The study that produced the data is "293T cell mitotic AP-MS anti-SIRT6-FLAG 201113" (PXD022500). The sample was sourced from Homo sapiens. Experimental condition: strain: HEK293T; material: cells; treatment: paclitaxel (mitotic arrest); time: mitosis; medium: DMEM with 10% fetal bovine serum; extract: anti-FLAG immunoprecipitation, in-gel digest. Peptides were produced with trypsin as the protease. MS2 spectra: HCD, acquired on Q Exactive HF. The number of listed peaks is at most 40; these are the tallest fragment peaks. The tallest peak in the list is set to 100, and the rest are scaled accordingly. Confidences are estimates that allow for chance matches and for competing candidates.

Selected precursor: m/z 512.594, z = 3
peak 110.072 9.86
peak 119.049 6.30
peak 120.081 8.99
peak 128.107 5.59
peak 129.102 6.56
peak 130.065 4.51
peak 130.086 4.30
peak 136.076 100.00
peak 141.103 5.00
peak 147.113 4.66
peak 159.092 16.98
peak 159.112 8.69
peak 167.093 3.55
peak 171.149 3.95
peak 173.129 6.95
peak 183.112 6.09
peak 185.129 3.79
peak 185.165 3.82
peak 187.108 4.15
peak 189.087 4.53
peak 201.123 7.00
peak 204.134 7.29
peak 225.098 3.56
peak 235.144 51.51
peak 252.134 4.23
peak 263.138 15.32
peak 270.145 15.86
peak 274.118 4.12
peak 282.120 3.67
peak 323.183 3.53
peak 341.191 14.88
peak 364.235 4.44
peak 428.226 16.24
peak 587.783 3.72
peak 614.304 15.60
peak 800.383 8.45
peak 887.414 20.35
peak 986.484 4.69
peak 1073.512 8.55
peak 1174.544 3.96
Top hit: YVVTSVSWWSH[Carbamidomethyl]K
Probability correct: 75%
Close rivals: none
Peak labels:
y1 147.113
y2 341.191
y3 428.226
y4 614.304
y5 800.383
y6 887.414
y7 986.484
y8 1073.512
y9^2 587.783
b2 263.138
y1-18 129.102
y1-17 130.086
y2-18 323.183
a2 235.144
SV-28 internal 159.112
VT-28 internal 173.129
VT-18 internal 183.112
SV internal 187.108
TS internal 189.087
VT internal 201.123
SW internal 274.118
SH[Carbamidomethyl] internal 282.120
immonium H 110.072
immonium Y 136.076
immonium W 159.092